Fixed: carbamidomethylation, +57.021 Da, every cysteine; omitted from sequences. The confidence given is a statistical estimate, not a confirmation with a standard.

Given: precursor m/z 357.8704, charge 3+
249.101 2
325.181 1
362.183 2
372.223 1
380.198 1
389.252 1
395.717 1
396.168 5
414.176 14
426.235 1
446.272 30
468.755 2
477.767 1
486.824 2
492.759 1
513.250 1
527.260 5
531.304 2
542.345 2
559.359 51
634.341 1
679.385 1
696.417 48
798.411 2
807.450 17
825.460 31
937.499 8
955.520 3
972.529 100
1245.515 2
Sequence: VFEHIGK(+86.04)R, probability 90%
Modified residues: hydroxyisobutyrylation on K7
Elemental formula: C49H78N14O13
Calculated mass: 1070.5873 Da
Mass error: +1.9 ppm
Explained intensity: 90%
Cleavages seen: 6 of 7
Order not shown by the fragments: K7-R8
Assigned peaks: 389.252 (y2); 446.272 (y3); 559.359 (y4); 696.417 (y5); 825.460 (y6); 972.529 (y7); 513.250 (b4); 372.223 (y2-NH3); 679.385 (y5-NH3); 807.450 (y6-H2O); 477.767 (y7-H2O++); 396.168 (FEH-H2O internal); 414.176 (FEH internal); 527.260 (FEHI internal)

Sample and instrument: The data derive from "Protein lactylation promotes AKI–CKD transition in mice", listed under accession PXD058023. Origin (species): Mus musculus. Sample details: material: kidney. Cleavage enzyme: trypsin. The experiment used timsTOF Pro as its mass spectrometer. Multiply charged fragments may be listed at their singly charged m/z, since the data were charge-deconvoluted.